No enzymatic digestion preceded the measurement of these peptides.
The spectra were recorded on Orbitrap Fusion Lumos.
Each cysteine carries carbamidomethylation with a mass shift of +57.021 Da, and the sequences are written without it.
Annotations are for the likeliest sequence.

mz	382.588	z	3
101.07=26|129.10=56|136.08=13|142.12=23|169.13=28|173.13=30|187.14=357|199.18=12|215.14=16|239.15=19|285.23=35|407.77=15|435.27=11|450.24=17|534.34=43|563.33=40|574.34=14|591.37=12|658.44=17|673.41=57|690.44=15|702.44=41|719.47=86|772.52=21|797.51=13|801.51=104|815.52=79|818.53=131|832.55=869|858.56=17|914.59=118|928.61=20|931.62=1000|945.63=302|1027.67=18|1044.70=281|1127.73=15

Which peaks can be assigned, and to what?
a2 = 187.14; b2 = 215.14; y4 = 534.34; y5-NH3 = 673.41; y5 = 690.44; y6-NH3 = 801.51; y6 = 818.53; y7-NH3 = 914.59; y7 = 931.62; y8-NH3 = 1027.67; y8 = 1044.70

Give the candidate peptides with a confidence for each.
TILKRLFRV
Reliability: very high, 99%

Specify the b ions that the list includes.
b2.